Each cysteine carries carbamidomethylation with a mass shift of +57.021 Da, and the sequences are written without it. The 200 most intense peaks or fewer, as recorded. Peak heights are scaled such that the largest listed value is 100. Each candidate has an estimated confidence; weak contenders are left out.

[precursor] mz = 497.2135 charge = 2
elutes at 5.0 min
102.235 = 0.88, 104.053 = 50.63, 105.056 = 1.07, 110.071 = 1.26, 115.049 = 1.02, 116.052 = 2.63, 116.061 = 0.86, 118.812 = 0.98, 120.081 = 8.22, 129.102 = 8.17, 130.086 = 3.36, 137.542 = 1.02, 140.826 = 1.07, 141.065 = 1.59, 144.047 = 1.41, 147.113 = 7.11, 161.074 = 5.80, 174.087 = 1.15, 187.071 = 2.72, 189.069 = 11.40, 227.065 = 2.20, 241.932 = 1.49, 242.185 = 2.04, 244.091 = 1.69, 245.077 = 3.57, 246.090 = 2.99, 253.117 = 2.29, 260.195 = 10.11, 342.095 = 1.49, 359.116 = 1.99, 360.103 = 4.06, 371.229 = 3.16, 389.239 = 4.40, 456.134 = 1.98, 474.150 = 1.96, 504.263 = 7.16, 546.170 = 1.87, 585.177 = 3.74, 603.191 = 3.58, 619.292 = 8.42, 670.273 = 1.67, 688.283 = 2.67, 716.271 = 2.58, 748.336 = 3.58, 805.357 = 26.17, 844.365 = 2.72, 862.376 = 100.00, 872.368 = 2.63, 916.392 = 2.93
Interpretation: MGGEDDELK
Confidence in the match: confident, 99%
Next best: none in contention
Mass error: +0.4 ppm
Share of listed intensity explained: 84%
Bond coverage: 8 of 8
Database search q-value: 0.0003
Neutral mass: 992.412 Da
Order not fixed by the main ion series: none
Labelled peaks: 104.05: imm. M; 105.06: imm. M 13C; 115.05: GG internal; 129.10: y1-H2O; 130.09: y1-NH3; 147.11: y1; 161.07: a2; 187.07: GE internal; 189.07: b2; 227.07: ED-H2O internal; 242.19: y2-H2O; 244.09: GGE internal; 245.08: ED internal; 246.09: b3; 260.20: y2; 342.10: EDD-H2O internal; 360.10: EDD internal; 371.23: y3-H2O; 389.24: y3; 504.26: y4; 619.29: y5; 748.34: y6; 805.36: y7; 844.37: y8-H2O; 862.38: y8

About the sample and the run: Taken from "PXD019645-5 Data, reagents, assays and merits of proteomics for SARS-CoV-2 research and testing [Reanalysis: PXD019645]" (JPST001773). Proteins were subjected to digestion with trypsin. The data come from Orbitrap Fusion Lumos.